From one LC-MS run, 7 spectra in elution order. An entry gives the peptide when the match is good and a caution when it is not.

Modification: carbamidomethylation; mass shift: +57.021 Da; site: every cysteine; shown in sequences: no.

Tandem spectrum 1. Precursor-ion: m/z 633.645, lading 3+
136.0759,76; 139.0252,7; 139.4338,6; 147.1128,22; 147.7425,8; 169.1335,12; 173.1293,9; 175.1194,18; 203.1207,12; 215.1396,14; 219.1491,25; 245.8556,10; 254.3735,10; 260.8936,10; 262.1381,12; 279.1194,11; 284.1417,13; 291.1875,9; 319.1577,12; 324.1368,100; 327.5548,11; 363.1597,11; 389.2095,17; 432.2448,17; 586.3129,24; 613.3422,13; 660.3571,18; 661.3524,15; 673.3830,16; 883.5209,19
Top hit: not identified

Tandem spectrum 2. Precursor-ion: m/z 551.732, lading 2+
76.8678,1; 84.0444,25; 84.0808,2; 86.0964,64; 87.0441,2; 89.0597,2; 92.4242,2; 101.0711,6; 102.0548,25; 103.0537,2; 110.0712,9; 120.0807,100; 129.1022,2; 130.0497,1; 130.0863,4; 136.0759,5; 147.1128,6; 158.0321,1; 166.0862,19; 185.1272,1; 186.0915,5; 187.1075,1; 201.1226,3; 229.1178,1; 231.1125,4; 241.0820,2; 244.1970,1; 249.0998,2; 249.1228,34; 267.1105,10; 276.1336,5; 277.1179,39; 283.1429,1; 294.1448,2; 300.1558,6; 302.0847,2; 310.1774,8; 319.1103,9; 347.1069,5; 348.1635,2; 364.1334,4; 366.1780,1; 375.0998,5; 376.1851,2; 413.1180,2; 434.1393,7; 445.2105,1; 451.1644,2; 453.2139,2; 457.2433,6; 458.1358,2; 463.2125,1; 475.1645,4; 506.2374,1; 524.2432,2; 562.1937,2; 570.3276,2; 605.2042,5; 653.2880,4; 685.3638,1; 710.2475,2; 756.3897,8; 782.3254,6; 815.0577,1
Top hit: no reliable match

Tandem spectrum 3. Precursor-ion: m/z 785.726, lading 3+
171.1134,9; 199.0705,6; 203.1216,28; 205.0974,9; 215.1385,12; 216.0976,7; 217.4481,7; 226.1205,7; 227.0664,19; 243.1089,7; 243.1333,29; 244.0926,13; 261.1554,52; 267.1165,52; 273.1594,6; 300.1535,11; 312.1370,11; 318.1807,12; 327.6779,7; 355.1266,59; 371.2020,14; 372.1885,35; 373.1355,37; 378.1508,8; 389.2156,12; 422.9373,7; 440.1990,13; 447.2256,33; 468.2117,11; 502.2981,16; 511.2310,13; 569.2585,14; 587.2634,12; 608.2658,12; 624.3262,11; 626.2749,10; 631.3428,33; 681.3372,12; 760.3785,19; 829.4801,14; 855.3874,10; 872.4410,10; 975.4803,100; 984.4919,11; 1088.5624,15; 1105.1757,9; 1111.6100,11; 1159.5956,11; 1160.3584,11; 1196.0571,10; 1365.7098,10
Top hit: not identified

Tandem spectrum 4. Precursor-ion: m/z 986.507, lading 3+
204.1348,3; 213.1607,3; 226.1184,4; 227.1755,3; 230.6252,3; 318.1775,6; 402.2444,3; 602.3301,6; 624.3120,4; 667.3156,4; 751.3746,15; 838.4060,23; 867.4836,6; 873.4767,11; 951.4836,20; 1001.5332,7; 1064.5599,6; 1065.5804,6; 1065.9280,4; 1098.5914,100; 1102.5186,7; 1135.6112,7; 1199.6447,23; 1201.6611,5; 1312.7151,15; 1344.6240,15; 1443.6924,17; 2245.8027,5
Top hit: no peptide assigned

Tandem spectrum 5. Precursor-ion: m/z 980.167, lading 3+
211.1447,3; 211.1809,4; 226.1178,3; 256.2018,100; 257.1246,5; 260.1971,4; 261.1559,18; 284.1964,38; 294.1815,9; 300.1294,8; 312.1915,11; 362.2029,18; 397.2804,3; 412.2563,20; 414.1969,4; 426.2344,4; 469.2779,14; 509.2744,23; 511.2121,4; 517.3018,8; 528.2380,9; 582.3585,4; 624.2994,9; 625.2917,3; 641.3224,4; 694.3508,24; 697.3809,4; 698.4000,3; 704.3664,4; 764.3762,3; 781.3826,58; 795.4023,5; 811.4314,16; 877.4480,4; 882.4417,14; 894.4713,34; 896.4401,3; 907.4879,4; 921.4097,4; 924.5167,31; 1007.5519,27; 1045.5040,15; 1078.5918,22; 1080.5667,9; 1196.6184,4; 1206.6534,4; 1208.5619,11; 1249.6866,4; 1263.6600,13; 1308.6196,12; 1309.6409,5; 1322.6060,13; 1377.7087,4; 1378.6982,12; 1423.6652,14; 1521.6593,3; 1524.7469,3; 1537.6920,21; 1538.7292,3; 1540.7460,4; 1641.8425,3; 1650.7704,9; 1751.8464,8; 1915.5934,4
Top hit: not identified

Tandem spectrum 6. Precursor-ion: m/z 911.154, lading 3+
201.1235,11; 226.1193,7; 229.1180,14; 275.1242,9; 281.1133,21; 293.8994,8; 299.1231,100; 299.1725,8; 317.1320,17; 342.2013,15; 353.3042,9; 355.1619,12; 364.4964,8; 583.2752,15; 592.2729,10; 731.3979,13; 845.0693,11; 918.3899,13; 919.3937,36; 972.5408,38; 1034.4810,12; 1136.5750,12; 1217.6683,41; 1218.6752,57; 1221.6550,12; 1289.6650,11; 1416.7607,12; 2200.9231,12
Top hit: no confident match

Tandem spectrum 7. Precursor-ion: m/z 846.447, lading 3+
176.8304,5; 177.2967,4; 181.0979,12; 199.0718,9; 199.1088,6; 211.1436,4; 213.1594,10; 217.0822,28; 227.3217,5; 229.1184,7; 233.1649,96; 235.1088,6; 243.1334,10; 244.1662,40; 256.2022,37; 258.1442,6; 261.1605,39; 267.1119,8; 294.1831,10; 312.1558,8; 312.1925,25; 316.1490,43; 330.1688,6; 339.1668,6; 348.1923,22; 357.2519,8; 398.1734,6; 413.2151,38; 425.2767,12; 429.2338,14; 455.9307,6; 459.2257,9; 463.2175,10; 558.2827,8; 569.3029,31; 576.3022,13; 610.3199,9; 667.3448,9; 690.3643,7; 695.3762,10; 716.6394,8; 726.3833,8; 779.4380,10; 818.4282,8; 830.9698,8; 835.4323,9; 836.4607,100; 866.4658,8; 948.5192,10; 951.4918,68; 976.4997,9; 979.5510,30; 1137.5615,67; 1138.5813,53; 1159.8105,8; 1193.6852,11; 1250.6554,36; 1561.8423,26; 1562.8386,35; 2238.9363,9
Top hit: unknown

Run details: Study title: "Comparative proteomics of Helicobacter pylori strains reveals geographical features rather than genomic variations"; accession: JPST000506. The sample: organism: Helicobacter pylori. Proteolysis: trypsin.